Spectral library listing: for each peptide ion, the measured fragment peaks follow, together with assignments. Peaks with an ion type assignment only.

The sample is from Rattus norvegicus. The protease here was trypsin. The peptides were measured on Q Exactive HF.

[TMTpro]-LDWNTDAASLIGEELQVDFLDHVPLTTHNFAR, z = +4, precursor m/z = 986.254
Mz=120.08 | intensity=4.0 | ion=F immonium; Mz=159.09 | intensity=3.6 | ion=W immonium; Mz=175.12 | intensity=3.9 | ion=y1; Mz=187.07 | intensity=5.3 | ion=int(DA);
Mz=316.11 | intensity=5.2 | ion=int(GEE); Mz=418.30 | intensity=7.3 | ion=b1; Mz=429.20 | intensity=4.3 | ion=int(IGEE); Mz=533.33 | intensity=21.0 | ion=b2;
Mz=644.33 | intensity=4.5 | ion=y5; Mz=719.41 | intensity=22.3 | ion=b3; Mz=745.37 | intensity=4.5 | ion=y6; Mz=833.45 | intensity=33.5 | ion=b4;
Mz=846.42 | intensity=5.9 | ion=y7; Mz=916.48 | intensity=12.5 | ion=b5-H2O; Mz=934.50 | intensity=20.6 | ion=b5; Mz=1031.51 | intensity=30.1 | ion=b6-H2O;
Mz=1039.53 | intensity=4.9 | ion=y9-NH3; Mz=1049.52 | intensity=35.5 | ion=b6; Mz=1056.56 | intensity=100.0 | ion=y9; Mz=1102.54 | intensity=13.8 | ion=b7-H2O;
Mz=1120.56 | intensity=33.9 | ion=b7; Mz=1155.63 | intensity=14.8 | ion=y10; Mz=1191.59 | intensity=8.4 | ion=b8; Mz=1260.62 | intensity=35.1 | ion=b9-H2O;
Mz=1278.63 | intensity=14.4 | ion=b9; Mz=1292.69 | intensity=22.1 | ion=y11; Mz=1373.70 | intensity=6.3 | ion=b10-H2O; Mz=1391.71 | intensity=5.0 | ion=b10;
Mz=1407.71 | intensity=13.9 | ion=y12; Mz=1495.74 | intensity=4.8 | ion=y27-H2O 2+; Mz=1520.79 | intensity=6.0 | ion=y13; Mz=1667.86 | intensity=6.8 | ion=y14;
Mz=1782.89 | intensity=12.1 | ion=y15; Mz=1881.96 | intensity=10.7 | ion=y16; Mz=1992.00 | intensity=6.7 | ion=y17-H2O; Mz=2010.02 | intensity=8.6 | ion=y17;
Mz=2123.10 | intensity=10.8 | ion=y18; Mz=2252.15 | intensity=8.7 | ion=y19; Mz=2381.19 | intensity=13.9 | ion=y20; Mz=2420.19 | intensity=8.4 | ion=y21-H2O;
Mz=2438.21 | intensity=54.7 | ion=y21; Mz=2533.28 | intensity=5.7 | ion=y22-H2O; Mz=2551.30 | intensity=28.9 | ion=y22; Mz=2664.38 | intensity=4.4 | ion=y23;
Mz=2751.41 | intensity=11.9 | ion=y24; Mz=2822.44 | intensity=4.2 | ion=y25
Confidence: 0.99

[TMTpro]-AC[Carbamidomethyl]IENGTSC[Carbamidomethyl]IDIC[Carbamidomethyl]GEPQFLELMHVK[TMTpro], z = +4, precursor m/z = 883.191
Mz=201.12 | intensity=5.6 | ion=int(ID-CO); Mz=218.06 | intensity=6.5 | ion=int(C[Carbamidomethyl]G); Mz=226.12 | intensity=14.5 | ion=int(PQ); Mz=229.12 | intensity=3.4 | ion=int(ID);
Mz=246.13 | intensity=8.6 | ion=int(C[Carbamidomethyl]I-CO); Mz=248.07 | intensity=10.3 | ion=int(SC[Carbamidomethyl]); Mz=274.12 | intensity=7.4 | ion=int(C[Carbamidomethyl]I); Mz=347.10 | intensity=16.0 | ion=int(C[Carbamidomethyl]GE);
Mz=373.19 | intensity=12.6 | ion=int(PQF); Mz=376.25 | intensity=11.6 | ion=b1; Mz=389.15 | intensity=18.0 | ion=int(C[Carbamidomethyl]ID); Mz=451.32 | intensity=42.2 | ion=y1;
Mz=476.18 | intensity=8.4 | ion=int(SC[Carbamidomethyl]ID); Mz=486.27 | intensity=5.8 | ion=int(PQFL); Mz=536.28 | intensity=28.7 | ion=b2; Mz=550.39 | intensity=29.1 | ion=y2;
Mz=615.31 | intensity=9.1 | ion=int(PQFLE); Mz=621.37 | intensity=7.7 | ion=a3; Mz=649.37 | intensity=39.6 | ion=b3; Mz=687.45 | intensity=44.3 | ion=y3;
Mz=728.40 | intensity=6.9 | ion=int(PQFLEL); Mz=778.41 | intensity=45.6 | ion=b4; Mz=818.49 | intensity=22.4 | ion=y4; Mz=892.45 | intensity=19.8 | ion=b5;
Mz=931.46 | intensity=3.2 | ion=b6-H2O; Mz=931.57 | intensity=14.6 | ion=y5; Mz=949.47 | intensity=42.2 | ion=b6; Mz=1022.53 | intensity=5.2 | ion=a7;
Mz=1032.50 | intensity=14.8 | ion=b7-H2O; Mz=1050.52 | intensity=25.6 | ion=b7; Mz=1060.62 | intensity=12.4 | ion=y6; Mz=1119.54 | intensity=17.1 | ion=b8-H2O;
Mz=1137.56 | intensity=7.7 | ion=b8; Mz=1173.70 | intensity=12.2 | ion=y7; Mz=1279.57 | intensity=4.7 | ion=b9-H2O; Mz=1320.77 | intensity=15.1 | ion=y8;
Mz=1507.69 | intensity=4.4 | ion=b11-H2O; Mz=1545.88 | intensity=100.0 | ion=y10; Mz=1656.91 | intensity=4.2 | ion=y11-H2O; Mz=1674.92 | intensity=4.2 | ion=y11;
Mz=1731.95 | intensity=21.8 | ion=y12; Mz=1874.95 | intensity=5.8 | ion=y13-NH3; Mz=1891.98 | intensity=24.6 | ion=y13; Mz=2005.06 | intensity=6.8 | ion=y14;
Mz=2120.08 | intensity=8.3 | ion=y15
Confidence: 0.99

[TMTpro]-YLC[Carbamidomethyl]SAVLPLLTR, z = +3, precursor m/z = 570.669
Mz=136.08 | intensity=19.7 | ion=Y immonium; Mz=158.09 | intensity=5.0 | ion=y1-NH3; Mz=175.12 | intensity=39.3 | ion=y1; Mz=259.14 | intensity=3.6 | ion=y2-NH3;
Mz=305.21 | intensity=7.4 | ion=cleaved tag; Mz=324.23 | intensity=4.5 | ion=int(LPL); Mz=389.25 | intensity=8.0 | ion=y3; Mz=440.28 | intensity=10.0 | ion=a1;
Mz=468.28 | intensity=47.5 | ion=b1; Mz=502.33 | intensity=9.6 | ion=y4; Mz=581.36 | intensity=40.1 | ion=b2; Mz=599.39 | intensity=100.0 | ion=y5;
Mz=712.47 | intensity=31.4 | ion=y6; Mz=713.40 | intensity=8.1 | ion=a3; Mz=741.39 | intensity=35.6 | ion=b3; Mz=810.41 | intensity=21.6 | ion=b4-H2O;
Mz=811.54 | intensity=25.8 | ion=y7; Mz=828.42 | intensity=16.6 | ion=b4; Mz=871.47 | intensity=6.6 | ion=a5; Mz=881.45 | intensity=10.5 | ion=b5-H2O;
Mz=882.58 | intensity=8.4 | ion=y8; Mz=899.46 | intensity=37.3 | ion=b5; Mz=969.61 | intensity=10.7 | ion=y9; Mz=998.53 | intensity=11.2 | ion=b6
Confidence: 0.99

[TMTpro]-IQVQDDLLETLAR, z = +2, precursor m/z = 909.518
Mz=175.12 | intensity=6.1 | ion=y1; Mz=229.13 | intensity=1.2 | ion=y2-NH3; Mz=246.16 | intensity=1.1 | ion=y2; Mz=305.21 | intensity=6.0 | ion=cleaved tag;
Mz=359.24 | intensity=1.1 | ion=y3; Mz=390.30 | intensity=6.9 | ion=a1; Mz=418.30 | intensity=14.5 | ion=b1; Mz=460.29 | intensity=6.6 | ion=y4;
Mz=546.36 | intensity=10.5 | ion=b2; Mz=589.33 | intensity=1.5 | ion=y5; Mz=617.43 | intensity=1.1 | ion=a3; Mz=645.43 | intensity=5.6 | ion=b3;
Mz=702.42 | intensity=1.8 | ion=y6; Mz=773.48 | intensity=4.1 | ion=b4; Mz=815.50 | intensity=20.0 | ion=y7; Mz=930.53 | intensity=16.3 | ion=y8;
Mz=1003.54 | intensity=11.5 | ion=b6; Mz=1027.53 | intensity=2.0 | ion=y9-H2O; Mz=1045.55 | intensity=4.0 | ion=y9; Mz=1116.62 | intensity=6.2 | ion=b7;
Mz=1173.61 | intensity=6.5 | ion=y10; Mz=1229.71 | intensity=2.8 | ion=b8; Mz=1272.68 | intensity=7.2 | ion=y11; Mz=1358.75 | intensity=2.3 | ion=b9;
Mz=1382.72 | intensity=3.1 | ion=y12-H2O; Mz=1400.74 | intensity=11.9 | ion=y12; Mz=1818.03 | intensity=100.0 | ion=precursor
Confidence: 0.99